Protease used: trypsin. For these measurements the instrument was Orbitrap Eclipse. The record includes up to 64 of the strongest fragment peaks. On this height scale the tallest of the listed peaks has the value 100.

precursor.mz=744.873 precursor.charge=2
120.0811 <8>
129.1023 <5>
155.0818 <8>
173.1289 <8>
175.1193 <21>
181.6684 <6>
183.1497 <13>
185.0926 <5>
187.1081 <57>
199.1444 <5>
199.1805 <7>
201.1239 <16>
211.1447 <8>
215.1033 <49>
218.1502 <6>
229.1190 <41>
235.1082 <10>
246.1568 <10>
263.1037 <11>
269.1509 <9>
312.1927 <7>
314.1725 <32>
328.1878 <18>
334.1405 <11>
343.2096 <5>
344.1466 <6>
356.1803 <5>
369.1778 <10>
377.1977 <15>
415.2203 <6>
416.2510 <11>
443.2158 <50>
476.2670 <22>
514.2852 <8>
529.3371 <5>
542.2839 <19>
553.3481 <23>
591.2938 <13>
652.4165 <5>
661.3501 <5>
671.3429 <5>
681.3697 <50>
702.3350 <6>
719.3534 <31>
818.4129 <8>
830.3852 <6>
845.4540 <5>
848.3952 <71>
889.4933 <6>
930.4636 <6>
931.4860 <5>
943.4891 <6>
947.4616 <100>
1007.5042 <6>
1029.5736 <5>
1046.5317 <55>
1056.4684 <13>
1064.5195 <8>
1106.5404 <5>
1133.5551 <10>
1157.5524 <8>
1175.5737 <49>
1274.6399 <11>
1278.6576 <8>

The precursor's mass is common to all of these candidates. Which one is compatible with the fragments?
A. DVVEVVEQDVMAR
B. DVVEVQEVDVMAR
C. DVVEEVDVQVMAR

Candidate A. b and y ions matched to peaks: 15 for A, 13 for B and 11 for C.

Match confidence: 99%
Explained peaks:
175.1193: y1
246.1568: y2
377.1977: y3
476.2670: y4
591.2938: y5
719.3534: y6
848.3952: y7
947.4616: y8
1046.5317: y9
1175.5737: y10
1274.6399: y11
215.1033: b2
314.1725: b3
443.2158: b4
542.2839: b5
830.3852: y7-H2O
187.1081: a2
415.2203: a4
514.2852: a5
199.1444: int VV
201.1239: int VE-CO
229.1190: int VE
328.1878: int VVE